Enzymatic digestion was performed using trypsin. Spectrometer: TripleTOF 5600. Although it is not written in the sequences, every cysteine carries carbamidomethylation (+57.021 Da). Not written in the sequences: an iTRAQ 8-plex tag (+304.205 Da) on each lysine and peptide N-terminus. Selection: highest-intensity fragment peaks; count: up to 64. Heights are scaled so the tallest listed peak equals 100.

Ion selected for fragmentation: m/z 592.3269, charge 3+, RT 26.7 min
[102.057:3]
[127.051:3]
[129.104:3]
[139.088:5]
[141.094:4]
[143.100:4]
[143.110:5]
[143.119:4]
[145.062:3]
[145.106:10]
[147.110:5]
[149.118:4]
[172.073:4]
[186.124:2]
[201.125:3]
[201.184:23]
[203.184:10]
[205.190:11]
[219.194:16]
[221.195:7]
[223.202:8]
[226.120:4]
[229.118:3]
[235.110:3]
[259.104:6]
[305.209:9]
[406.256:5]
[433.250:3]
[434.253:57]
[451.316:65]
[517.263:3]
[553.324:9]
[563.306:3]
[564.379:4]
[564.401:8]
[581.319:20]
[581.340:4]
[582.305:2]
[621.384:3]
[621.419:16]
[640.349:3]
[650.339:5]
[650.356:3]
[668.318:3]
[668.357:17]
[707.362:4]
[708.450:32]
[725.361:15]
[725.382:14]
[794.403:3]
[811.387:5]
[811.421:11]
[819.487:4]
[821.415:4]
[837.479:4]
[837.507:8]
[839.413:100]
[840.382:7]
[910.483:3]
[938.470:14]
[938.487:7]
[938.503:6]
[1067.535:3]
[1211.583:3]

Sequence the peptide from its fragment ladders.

Precursor m/z = 592.3269, charge = 3+, neutral mass = 1773.959 Da.

From the C-terminus, the y series, with water plus one proton (19.018) as its origin:
y1 451.316: +432.298 = K(+304.21)
y2 564.401: +113.085 = L/I
y3 621.419: +57.018 = G
y4 708.450: +87.031 = S
y5 837.507: +129.057 = E
Delta (MH+ - last y): 937.46 = a gap, not read here

The b ladder begins at 1.007 (a proton) and is read from the N-terminus:
b1 434.253: +433.246 = E with the terminal +304.21
b2 581.319: +147.066 = F
b3 668.357: +87.038 = S
b4 725.382: +57.025 = G
b5 839.413: +114.031 = N
b6 938.487: +99.074 = V
b7 1067.535: +129.048 = E
b9 1211.583: +144.048 = a gap, perhaps G + S
(MH+ - H2O) less the final b ion: 545.37 = a gap, perhaps K(+304.21) + L/I

The matched sequence, EFSGNVESGLK, has a theoretical mass of 1773.972 Da. The ladders do not distinguish L from I.

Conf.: 99%
Fragment annotation: 127.051 is internal SG-H2O | 145.062 is internal SG | 172.073 is internal GN | 201.125 is internal VE-CO | 229.118 is internal VE | 235.110 is internal FS | 259.104 is internal SGN | 406.256 is a_1+ | 434.253 is b_1+ | 451.316 is y_1+ | 553.324 is a_2+ | 563.306 is b_2-H2O+ | 564.401 is y_2+ | 581.319 is b_2+ | 621.419 is y_3+ | 640.349 is a_3+ | 650.339 is b_3-H2O+ | 668.357 is b_3+ | 707.362 is b_4-H2O+ | 708.450 is y_4+ | 725.382 is b_4+ | 811.421 is a_5+ | 819.487 is y_5-H2O+ | 821.415 is b_5-H2O+ | 837.507 is y_5+ | 839.413 is b_5+ | 938.487 is b_6+ | 1067.535 is b_7+ | 1211.583 is b_9+